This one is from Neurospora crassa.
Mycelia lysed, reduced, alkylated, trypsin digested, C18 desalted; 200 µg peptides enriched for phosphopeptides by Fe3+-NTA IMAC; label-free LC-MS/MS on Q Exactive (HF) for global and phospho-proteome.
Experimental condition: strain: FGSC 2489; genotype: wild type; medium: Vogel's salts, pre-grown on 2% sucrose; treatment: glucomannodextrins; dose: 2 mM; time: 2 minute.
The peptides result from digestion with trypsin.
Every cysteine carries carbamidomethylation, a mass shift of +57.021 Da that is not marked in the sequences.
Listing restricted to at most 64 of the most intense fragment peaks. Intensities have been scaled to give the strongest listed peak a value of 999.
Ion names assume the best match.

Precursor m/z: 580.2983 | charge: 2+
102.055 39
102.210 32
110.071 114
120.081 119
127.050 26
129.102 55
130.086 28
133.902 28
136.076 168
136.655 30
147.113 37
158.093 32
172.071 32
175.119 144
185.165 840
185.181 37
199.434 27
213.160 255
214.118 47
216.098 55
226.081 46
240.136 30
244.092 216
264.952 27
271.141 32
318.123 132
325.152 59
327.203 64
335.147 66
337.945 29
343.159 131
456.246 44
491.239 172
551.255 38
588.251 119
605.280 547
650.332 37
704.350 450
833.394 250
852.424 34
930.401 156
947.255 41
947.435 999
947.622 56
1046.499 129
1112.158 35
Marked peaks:
102.055,Imm-E
158.093,y_1-17
172.071,int NG
175.119,y_1
185.165,a_2
213.160,b_2
214.118,int VN
216.098,int NE-28
226.081,int NE-18
244.092,int NE
271.141,int VNG
318.123,y_2-17
325.152,int VNE-18
327.203,b_3
335.147,y_2
343.159,int VNE
456.246,b_4
491.239,y_4
588.251,y_5-17
605.280,y_5
704.350,y_6
833.394,y_7
930.401,y_8-17
947.435,y_8
1046.499,y_9
Sequence: IVNEVNGVCR [very strong, 99%]
Calculated monoisotopic mass: 1158.5815 Da | Precursor mass error: +0.4 ppm | Bond coverage: 8 of 9 | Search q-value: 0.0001 | Stretches of unproven order: G7-V8